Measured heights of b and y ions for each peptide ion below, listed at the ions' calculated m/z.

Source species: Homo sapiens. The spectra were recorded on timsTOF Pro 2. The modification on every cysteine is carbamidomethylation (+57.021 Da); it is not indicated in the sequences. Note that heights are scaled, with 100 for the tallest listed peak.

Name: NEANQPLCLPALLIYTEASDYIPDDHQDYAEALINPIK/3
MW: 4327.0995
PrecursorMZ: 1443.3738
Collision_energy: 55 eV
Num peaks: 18
315.1299 100 b(3)+
429.1729 90 b(4)+
471.2926 12 y(4)+
557.2314 97 b(5)+
584.3766 64 y(5)+
767.3682 71 b(7)+
768.4978 69 y(7)+
897.5404 19 y(8)+
927.3989 62 b(8)+
976.4916 61 y(17)++
1040.4829 70 b(9)+
1131.6409 42 y(10)+
1246.6677 27 y(11)+
1321.6569 32 b(12)+
1374.7263 49 y(12)+
1511.7853 13 y(13)+
1644.8192 71 y(29)++
1838.8920 77 y(16)+

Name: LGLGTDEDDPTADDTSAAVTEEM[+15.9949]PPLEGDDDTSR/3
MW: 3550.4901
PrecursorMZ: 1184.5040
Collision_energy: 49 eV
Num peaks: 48
171.1128 39 b(2)+
175.1190 42 y(1)+
182.1030 4 y(3)++
262.1510 25 y(2)+
284.1969 8 b(3)+
297.1299 2 y(5)++
341.2183 11 b(4)+
354.6434 6 y(6)++
363.1987 38 y(3)+
383.1541 1 y(7)++
442.2660 4 b(5)+
478.2256 37 y(4)+
552.7438 24 y(10)++
557.2930 2 b(6)+
593.2526 49 y(5)+
601.2702 47 y(11)++
686.3356 3 b(7)+
708.2795 7 y(6)+
739.3092 3 y(13)++
765.3010 35 y(7)+
801.3625 2 b(8)+
803.8305 4 y(14)++
854.3543 3 y(15)++
894.3436 23 y(8)+
916.3894 1 b(9)+
939.4071 3 y(17)++
1007.4276 6 y(9)+
1013.4422 2 b(10)+
1018.4417 3 y(19)++
1104.4803 26 y(10)+
1114.4899 1 b(11)+
1126.4790 1 y(21)++
1185.5270 16 b(12)+
1201.5331 100 y(11)+
1219.5110 2 y(23)++
1300.5540 1 b(13)+
1318.5613 2 y(25)++
1415.5809 5 b(14)+
1433.5881 1 y(27)++
1477.6111 1 y(13)+
1516.6285 4 b(15)+
1555.6229 1 y(29)++
1603.6605 2 b(16)+
1606.6537 2 y(14)+
1674.6978 2 b(17)+
1707.7014 1 y(15)+
1745.7349 2 b(18)+
1844.8032 2 b(19)+

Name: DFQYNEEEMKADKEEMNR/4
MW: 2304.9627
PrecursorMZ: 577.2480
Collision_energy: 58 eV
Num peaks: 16
275.1261 32 y(4)++
391.1612 34 b(3)+
403.6949 100 y(6)++
420.2024 31 y(3)+
461.2084 33 y(7)++
549.2449 15 y(4)+
626.2947 56 y(10)++
668.2675 34 b(5)+
678.2875 26 y(5)+
806.3825 36 y(6)+
876.8800 40 y(14)++
921.4095 6 y(7)+
992.4466 62 y(8)+
1120.5415 17 y(9)+
1251.5820 40 y(10)+
1509.6672 25 y(12)+

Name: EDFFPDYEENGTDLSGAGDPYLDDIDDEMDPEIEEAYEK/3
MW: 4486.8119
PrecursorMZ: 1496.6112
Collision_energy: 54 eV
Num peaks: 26
147.1128 82 y(1)+
392.1452 13 b(3)+
439.2187 64 y(3)+
510.2558 100 y(4)+
639.2985 70 y(5)+
768.3410 90 y(6)+
799.3323 76 y(13)++
881.4251 24 y(7)+
914.3567 43 b(7)+
1010.4677 53 y(8)+
1107.5205 86 y(9)+
1172.4419 37 b(9)+
1215.0149 60 y(20)++
1222.5474 38 y(10)+
1286.4847 47 b(10)+
1343.5062 74 b(11)+
1353.5879 55 y(11)+
1365.0684 26 y(24)++
1444.5540 32 b(12)+
1597.6575 24 y(13)+
1672.6649 54 b(14)+
1712.6843 52 y(14)+
1759.6970 29 b(15)+
1816.7184 39 b(16)+
1825.7684 24 y(15)+
1940.7954 30 y(16)+

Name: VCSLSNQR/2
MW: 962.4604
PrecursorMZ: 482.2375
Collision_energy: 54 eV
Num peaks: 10
175.1190 31 y(1)+
260.1064 14 b(2)+
303.1775 20 y(2)+
347.1384 17 b(3)+
417.2205 24 y(3)+
504.2525 23 y(4)+
617.3365 31 y(5)+
704.3686 100 y(6)+
789.3560 9 b(7)+
864.3992 25 y(7)+

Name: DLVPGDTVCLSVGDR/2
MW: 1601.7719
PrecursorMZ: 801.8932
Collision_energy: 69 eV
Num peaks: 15
229.1183 100 b(2)+
347.1674 72 y(3)+
425.2395 91 b(4)+
446.2358 91 y(4)+
533.2678 79 y(5)+
597.2878 40 b(6)+
646.3519 66 y(6)+
698.3356 48 b(7)+
806.3825 70 y(7)+
905.4509 45 y(8)+
1006.4986 61 y(9)+
1121.5255 30 y(10)+
1178.5470 57 y(11)+
1275.5997 94 y(12)+
1487.7522 72 y(14)+